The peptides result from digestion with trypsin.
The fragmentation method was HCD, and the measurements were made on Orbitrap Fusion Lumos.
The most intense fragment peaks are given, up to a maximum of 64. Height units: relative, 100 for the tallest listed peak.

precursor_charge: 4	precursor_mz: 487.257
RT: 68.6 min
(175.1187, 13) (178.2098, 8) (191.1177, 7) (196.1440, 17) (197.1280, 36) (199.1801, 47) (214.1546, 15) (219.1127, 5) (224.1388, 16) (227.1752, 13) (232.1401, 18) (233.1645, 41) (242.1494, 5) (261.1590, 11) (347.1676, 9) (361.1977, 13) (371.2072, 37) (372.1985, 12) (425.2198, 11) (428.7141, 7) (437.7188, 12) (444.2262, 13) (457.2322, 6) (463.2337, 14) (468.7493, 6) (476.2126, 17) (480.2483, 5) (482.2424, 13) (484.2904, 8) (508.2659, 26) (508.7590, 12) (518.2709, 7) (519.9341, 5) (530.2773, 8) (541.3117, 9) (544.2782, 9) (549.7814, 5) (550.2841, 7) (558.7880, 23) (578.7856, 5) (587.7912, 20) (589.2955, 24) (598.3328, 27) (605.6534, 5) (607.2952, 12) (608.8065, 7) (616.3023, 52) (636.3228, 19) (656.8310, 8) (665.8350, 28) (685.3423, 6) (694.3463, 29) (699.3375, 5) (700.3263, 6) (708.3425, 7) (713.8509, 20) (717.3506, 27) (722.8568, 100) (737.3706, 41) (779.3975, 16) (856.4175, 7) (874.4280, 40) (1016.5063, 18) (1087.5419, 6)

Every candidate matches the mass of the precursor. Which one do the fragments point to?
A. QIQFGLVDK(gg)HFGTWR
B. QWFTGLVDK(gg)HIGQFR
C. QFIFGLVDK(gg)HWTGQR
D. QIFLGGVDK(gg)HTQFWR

D, QIFLGGVDK(gg)HTQFWR.

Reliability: 99%
Ion assignments: 175.1187 is y1, 361.1977 is y2, 508.2659 is y3, 636.3228 is y4, 737.3706 is y5, 874.4280 is y6, 437.7188 is y6++, 558.7880 is y7++, 616.3023 is y8++, 665.8350 is y9++, 444.2262 is y9+++, 694.3463 is y10++, 463.2337 is y10+++, 722.8568 is y11++, 482.2424 is y11+++, 779.3975 is y12++, 519.9341 is y12+++, 242.1494 is b2, 480.2483 is b12+++, 856.4175 is y6-H2O, 428.7141 is y6-H2O++, 549.7814 is y7-H2O++, 607.2952 is y8-H2O++, 656.8310 is y9-H2O++, 685.3423 is y10-H2O++, 713.8509 is y11-H2O++, 224.1388 is b2-H2O, 371.2072 is b3-H2O, 484.2904 is b4-H2O, 541.3117 is b5-H2O, 598.3328 is b6-H2O, 214.1546 is a2, 233.1645 is int. IF-CO, 261.1590 is int. IF, 550.2841 is y7-H2O++ isotope